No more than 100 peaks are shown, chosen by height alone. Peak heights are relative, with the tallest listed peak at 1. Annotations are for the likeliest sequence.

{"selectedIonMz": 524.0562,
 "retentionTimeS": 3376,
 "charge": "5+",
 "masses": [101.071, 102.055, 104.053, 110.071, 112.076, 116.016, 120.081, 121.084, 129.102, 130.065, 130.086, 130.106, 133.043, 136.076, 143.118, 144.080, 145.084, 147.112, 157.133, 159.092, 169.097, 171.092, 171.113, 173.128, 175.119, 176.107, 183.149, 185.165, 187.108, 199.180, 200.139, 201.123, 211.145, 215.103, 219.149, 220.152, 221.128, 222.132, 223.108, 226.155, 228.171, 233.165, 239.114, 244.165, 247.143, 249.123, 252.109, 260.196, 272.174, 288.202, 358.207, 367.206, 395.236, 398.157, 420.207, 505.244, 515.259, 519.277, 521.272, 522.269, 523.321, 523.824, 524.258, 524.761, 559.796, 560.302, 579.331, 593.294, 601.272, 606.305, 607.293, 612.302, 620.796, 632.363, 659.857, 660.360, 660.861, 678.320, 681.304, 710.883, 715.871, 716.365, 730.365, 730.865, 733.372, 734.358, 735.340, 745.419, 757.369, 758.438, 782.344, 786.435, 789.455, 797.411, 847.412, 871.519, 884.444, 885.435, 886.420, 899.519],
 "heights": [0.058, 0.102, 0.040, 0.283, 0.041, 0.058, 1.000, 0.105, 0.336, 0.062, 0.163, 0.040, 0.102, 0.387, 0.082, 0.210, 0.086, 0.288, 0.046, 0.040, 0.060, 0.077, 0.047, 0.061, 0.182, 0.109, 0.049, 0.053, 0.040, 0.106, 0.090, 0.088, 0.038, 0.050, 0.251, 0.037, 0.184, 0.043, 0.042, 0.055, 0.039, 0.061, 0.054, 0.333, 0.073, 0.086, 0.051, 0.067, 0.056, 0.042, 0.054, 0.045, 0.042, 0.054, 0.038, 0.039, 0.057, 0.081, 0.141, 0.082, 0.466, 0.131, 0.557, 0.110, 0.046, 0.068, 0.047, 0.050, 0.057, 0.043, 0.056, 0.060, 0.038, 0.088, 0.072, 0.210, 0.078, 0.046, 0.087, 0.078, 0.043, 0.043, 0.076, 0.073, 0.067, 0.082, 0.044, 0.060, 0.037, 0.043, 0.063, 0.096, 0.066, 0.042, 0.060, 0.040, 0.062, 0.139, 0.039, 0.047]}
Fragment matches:
147.112  y1 +K
244.165  y2 +P
358.207  y3 +N
521.272  y4 +Y
681.304  y5 +C(cam)
782.344  y6 +T
885.435  y14^2
247.143  b2 +VF
733.372  b6
847.412  b7 +N
730.365  b12^2
612.302  b15^3 +VFE
129.102  y1-H2O
130.086  y1-NH3
226.155  y2-H2O
171.092  y3-NH3^2
219.149  a2
221.128  FT-CO internal
239.114  TH internal
249.123  FT internal
252.109  HN internal
101.071  immonium Q
102.055  immonium E
110.071  immonium H
120.081  immonium F
133.043  immonium C(cam)
136.076  immonium Y
121.084  immonium F iso1
130.106  y1-H2O iso1
220.152  a2 iso1
222.132  FT-CO internal iso1
730.865  b12^2 iso1
Candidate peptides:
  VFTFTHNPHQLHVFETC(cam)YNPK [very strong, 99%]
Chemical formula: C121H170N32O32S | Precursor mass error: +2.5 ppm | Cleavages seen: 10 of 20 | Protein: WD repeat domain phosphoinositide-interacting protein 3 (WDR45B, Q5MNZ6) | Observed mass: 2615.245 Da

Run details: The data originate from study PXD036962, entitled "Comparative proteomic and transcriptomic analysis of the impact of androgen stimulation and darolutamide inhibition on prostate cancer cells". Derived from Homo sapiens. Conditions of this sample: strain: VCaP; material: prostate cancer cell line. Proteolytic enzyme: trypsin. The peptide ions were fragmented by HCD; the mass spectrometer was Q Exactive Plus.